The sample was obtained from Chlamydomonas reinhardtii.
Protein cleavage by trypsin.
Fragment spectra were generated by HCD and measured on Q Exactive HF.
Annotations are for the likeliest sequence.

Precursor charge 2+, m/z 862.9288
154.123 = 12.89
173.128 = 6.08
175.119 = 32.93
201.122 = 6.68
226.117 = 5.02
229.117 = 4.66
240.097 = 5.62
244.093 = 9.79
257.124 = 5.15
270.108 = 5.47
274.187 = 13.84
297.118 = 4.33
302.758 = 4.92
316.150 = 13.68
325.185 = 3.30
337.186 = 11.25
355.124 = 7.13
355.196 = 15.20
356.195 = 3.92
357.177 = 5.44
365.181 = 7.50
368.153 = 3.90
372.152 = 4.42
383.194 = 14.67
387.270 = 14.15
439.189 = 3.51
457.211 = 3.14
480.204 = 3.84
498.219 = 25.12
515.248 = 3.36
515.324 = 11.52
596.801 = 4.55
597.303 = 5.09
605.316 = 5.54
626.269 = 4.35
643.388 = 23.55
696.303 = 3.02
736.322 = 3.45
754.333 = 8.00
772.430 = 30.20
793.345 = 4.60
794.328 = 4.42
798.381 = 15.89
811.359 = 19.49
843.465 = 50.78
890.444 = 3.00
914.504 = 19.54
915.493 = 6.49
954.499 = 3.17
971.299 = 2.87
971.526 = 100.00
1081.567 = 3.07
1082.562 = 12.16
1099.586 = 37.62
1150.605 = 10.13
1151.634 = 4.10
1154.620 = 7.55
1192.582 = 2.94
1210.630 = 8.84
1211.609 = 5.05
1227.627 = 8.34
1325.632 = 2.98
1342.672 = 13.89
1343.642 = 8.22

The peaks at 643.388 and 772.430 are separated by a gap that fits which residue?
Gap 129.042: glutamate (E), residue mass 129.043.

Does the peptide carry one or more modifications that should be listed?
Yes. To report: cyclisation to pyroglutamate on the N-terminus.

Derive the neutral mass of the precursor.
With 1.00728 as the proton mass, (m/z − 1.00728) × 2 = 1723.843 Da.

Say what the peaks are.
175.119: y1 +R
274.187: y2 +V
387.270: y3 +L
515.324: y4 +Q
643.388: y5 +Q
772.430: y6 +E
843.465: y7 +A
914.504: y8 +A
971.526: y9 +G
1099.586: y10 +Q
1227.627: y11 +Q
1342.672: y12 +D
270.108: b3 +[-17.0265]-QAS
383.194: b4 +L
498.219: b5 +D
626.269: b6 +Q
754.333: b7 +Q
811.359: b8 +G
954.499: y9-NH3
1081.567: y10-H2O
1082.562: y10-NH3
605.316: y11-H2O++
1325.632: y12-NH3
365.181: b4-H2O
480.204: b5-H2O
736.322: b7-H2O
793.345: b8-H2O
794.328: b8-NH3
355.196: a4
173.128: int SL-CO
201.122: int SL
229.117: int LD
244.093: int DQ
257.124: int QQ
316.150: int SLD
357.177: int LDQ
372.152: int DQQ

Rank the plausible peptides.
1. [-17.0265]-QASLDQQGAAEQQLVR (prob. 0.99)

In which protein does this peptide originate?
Uncharacterized protein (CHLRE_02g086300v5, A0A2K3E0X8), residues 244 to 259.

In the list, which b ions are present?
b3, b4, b5, b6, b7 and b8.

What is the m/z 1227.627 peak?
m/z 1227.627 corresponds to y11, i.e. the last 11 residues (QQGAAEQQLVR), charge 1+.